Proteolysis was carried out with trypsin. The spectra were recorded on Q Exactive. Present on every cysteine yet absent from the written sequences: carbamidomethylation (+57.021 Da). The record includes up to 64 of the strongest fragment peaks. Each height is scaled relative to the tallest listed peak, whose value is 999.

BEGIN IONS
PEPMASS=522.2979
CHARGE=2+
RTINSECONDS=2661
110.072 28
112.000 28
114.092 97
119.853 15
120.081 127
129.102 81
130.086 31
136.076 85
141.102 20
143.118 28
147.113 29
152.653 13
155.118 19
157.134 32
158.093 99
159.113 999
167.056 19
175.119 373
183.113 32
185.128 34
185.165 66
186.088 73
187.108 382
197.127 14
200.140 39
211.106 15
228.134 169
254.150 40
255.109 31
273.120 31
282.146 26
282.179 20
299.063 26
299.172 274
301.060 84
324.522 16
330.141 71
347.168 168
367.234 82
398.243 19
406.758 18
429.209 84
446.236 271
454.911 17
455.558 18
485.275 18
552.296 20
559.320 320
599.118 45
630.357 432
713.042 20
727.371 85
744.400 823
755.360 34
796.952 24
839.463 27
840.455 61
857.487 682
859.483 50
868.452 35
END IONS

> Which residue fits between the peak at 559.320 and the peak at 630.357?
Taking the difference yields 71.037, in agreement with alanine (A), residue mass 71.037.

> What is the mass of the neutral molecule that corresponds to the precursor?
From (m/z − 1.00728) × 2 we get 1042.581 Da.

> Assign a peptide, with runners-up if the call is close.
SVINALVGDR
Reliability: 0.99

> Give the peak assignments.
175.119 y1 | 347.168 y3 | 446.236 y4 | 559.320 y5 | 630.357 y6 | 744.400 y7 | 857.487 y8 | 187.108 b2 | 485.275 b5 | 158.093 y1-NH3 | 273.120 y2-NH3 | 330.141 y3-NH3 | 429.209 y4-NH3 | 727.371 y7-NH3 | 840.455 y8-NH3 | 282.179 b3-H2O | 159.113 a2 | 157.134 int. AL-CO | 185.128 int. AL | 186.088 int. NA | 200.140 int. IN-CO | 228.134 int. IN | 299.172 int. INA | 398.243 int. VINA

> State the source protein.
Protein HflK (TPE_2040, S6A8W0, Treponema pedis), residues 145 to 154.

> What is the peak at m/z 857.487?
m/z 857.487 = y8; the last 8 residues (INALVGDR), charge 1+.

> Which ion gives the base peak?
The ion a2 accounts for m/z 159.113: the first 2 residues (SV), charge 1+, minus CO.